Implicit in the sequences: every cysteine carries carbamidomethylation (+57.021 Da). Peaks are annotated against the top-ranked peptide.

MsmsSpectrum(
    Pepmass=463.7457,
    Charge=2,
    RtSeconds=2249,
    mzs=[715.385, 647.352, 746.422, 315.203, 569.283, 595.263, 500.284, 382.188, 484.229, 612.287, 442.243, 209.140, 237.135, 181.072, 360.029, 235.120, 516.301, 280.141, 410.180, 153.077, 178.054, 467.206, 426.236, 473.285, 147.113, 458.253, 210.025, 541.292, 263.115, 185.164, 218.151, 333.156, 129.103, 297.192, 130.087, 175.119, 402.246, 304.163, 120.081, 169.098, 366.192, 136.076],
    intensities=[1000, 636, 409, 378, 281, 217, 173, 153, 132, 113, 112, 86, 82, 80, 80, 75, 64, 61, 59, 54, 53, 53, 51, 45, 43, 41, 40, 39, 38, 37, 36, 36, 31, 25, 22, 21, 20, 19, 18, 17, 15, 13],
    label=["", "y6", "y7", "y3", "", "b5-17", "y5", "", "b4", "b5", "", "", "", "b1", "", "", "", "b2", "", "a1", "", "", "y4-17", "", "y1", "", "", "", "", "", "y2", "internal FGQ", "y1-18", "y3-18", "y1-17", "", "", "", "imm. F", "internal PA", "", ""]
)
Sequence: (carb)-HVFGQPAK
Confidence: very likely, 90%
Mods: carbamylation on the N-terminus
Elemental formula: C42H63N13O11
Calculated mass: 925.4770 Da
Precursor mass error: -0.2 ppm
Intensity explained: 51%
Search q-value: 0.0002
Measured neutral mass: 925.477 Da
Residues whose order the peaks leave open: none

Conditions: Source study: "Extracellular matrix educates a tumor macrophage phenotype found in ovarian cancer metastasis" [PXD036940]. Organism of origin: Homo sapiens. Experimental condition: clinical group: ovarian cancer metastasis; extract: ECM enrichment, urea solubilization, trypsin digest. Digestion enzyme: trypsin. Data were collected on Q Exactive.